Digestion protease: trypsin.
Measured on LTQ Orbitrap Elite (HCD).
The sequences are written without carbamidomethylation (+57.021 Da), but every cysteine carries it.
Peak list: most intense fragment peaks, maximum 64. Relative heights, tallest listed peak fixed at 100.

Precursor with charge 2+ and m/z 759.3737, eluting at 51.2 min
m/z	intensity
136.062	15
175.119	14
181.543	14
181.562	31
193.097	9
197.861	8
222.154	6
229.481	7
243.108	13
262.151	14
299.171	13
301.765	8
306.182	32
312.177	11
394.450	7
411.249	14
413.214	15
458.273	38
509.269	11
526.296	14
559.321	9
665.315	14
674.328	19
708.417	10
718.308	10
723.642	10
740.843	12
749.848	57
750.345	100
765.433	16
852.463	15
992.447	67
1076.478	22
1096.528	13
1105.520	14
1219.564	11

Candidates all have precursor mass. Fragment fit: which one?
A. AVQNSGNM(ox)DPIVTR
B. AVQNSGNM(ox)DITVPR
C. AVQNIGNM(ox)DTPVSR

Candidate C. Matches (b and y ions) = 6 for A, 6 for B and 11 for C.

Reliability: secure
Marked peaks: 992.45: y9; 458.27: y4; 674.33: y12(2+); 413.21: b4; 1105.52: y10; 262.15: y2; 175.12: y1; 665.32: y12-18(2+); 526.30: b5; 299.17: b3; 509.27: b5-17; 1219.56: y11; 559.32: y5